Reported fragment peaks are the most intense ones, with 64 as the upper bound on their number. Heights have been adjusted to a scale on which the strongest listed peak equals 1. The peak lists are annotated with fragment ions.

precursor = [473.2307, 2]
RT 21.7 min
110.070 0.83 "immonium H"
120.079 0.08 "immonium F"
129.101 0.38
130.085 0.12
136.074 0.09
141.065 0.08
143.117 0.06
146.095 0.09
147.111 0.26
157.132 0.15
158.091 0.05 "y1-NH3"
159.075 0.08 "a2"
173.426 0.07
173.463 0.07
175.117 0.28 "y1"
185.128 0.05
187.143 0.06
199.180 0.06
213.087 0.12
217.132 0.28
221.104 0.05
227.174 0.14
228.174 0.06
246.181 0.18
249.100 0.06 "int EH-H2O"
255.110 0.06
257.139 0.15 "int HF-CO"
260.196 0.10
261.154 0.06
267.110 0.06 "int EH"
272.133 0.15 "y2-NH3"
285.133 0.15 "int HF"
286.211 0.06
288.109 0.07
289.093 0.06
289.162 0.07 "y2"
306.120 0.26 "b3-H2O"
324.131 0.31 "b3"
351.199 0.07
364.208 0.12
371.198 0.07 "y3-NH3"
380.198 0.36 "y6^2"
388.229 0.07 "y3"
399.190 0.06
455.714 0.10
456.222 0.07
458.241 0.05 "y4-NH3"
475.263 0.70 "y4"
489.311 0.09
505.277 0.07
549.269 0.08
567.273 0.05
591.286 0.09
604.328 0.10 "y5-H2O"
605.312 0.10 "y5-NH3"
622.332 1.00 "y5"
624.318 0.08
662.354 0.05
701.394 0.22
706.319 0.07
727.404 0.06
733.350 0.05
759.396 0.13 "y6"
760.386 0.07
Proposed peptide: GEHFSVNR
ID confidence: almost certain, 99%
Modifications: none | Chemical formula: C40H60N14O13 | Calculated mass: 944.4464 Da | Precursor mass error: +0.4 ppm | Share of listed intensity explained: 55% | Backbone bonds with an ion: 6 of 7 | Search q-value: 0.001 | Organism: Fusobacterium nucleatum | Measured neutral mass: 944.447 Da | Specificity: one end was not made by the enzyme | Order not shown by the fragments: G1-E2

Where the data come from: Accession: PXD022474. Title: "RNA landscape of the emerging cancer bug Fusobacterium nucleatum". Sample organism: Fusobacterium nucleatum subsp. nucleatum ATCC 23726. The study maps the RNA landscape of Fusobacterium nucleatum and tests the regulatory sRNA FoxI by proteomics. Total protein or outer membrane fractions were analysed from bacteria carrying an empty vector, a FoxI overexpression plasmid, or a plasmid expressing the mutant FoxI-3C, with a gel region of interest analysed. Conditions of this sample: strain: ATCC 23726. Protease for the digest: trypsin. The spectra come from Orbitrap Fusion, and fragmentation was by HCD.